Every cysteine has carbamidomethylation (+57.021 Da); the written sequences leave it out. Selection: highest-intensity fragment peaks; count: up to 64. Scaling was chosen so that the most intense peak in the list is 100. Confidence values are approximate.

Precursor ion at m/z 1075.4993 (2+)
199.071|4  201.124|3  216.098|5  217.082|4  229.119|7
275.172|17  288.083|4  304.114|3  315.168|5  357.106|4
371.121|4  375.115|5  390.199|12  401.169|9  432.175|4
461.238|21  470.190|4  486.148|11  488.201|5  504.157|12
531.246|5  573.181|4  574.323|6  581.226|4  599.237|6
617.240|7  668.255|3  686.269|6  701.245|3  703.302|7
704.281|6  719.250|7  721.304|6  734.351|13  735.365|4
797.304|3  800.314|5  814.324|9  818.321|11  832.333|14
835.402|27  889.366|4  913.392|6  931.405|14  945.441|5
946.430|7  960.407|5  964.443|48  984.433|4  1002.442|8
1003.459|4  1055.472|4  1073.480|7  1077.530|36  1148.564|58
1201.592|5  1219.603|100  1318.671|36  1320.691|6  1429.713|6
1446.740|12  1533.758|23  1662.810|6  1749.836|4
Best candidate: IDGDSESQVAAIETCIADGAK
Confidence in the match: near certain, 99%
Competing matches: none
PTMs: only the fixed ones
Calculated mass: 2148.9845 Da
Bond coverage: 16 of 20
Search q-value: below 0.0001
Neutral mass: 2148.984 Da
Residues the ladder does not order: I1-D2, G3-D4, G19-K21
Interpreted peaks:
199.071 SE-H2O internal
201.124 a2
216.098 SQ internal
217.082 SE internal
229.119 b2
275.172 y3
288.083 DGD internal
304.114 SES internal
315.168 SQV internal
375.115 DGDS internal
390.199 y4
401.169 b4
432.175 SESQ internal
461.238 y5
470.190 b5-H2O
488.201 b5
574.323 y6
599.237 b6-H2O
617.240 b6
686.269 b7-H2O
704.281 b7
734.351 y7
814.324 b8-H2O
832.333 b8
835.402 y8
913.392 b9-H2O
931.405 b9
946.430 y9-H2O
964.443 y9
984.433 b10-H2O
1002.442 b10
1055.472 b11-H2O
1073.480 b11
1077.530 y10
1148.564 y11
1201.592 y12-H2O
1219.603 y12
1318.671 y13
1429.713 y14-NH3
1446.740 y14
1533.758 y15
1662.810 y16
1749.836 y17

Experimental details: Protease for the digest: trypsin. The experiment used Q Exactive as its mass spectrometer.